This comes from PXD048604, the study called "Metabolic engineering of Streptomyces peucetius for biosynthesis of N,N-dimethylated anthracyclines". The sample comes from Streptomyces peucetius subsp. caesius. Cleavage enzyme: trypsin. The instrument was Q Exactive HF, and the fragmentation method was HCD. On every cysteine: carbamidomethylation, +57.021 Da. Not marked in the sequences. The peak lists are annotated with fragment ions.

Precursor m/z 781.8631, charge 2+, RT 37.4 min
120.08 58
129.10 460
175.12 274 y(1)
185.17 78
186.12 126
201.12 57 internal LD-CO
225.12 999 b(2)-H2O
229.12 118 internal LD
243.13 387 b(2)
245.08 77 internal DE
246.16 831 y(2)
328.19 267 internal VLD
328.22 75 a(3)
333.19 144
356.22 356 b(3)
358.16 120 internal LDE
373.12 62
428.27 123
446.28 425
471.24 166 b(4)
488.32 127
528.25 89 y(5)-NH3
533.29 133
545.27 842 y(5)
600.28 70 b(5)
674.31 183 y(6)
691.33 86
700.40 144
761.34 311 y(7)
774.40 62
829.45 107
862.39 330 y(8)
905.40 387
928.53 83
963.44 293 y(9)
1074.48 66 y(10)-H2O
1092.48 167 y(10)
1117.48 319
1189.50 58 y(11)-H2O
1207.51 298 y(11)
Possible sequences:
* [+42.0106]-TVLDETTSEPSDAR: confident, 99%
Monoisotopic mass: 1561.7108 Da
Precursor error: +0.6 ppm
Intensity explained: 69%
Bonds covered: 10 of 13
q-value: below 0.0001
From protein: Acyl-CoA carboxylase subunit beta (OGH68_26200, A0ABY6IC74)
Position in protein: 2-15
Measured neutral mass: 1561.712 Da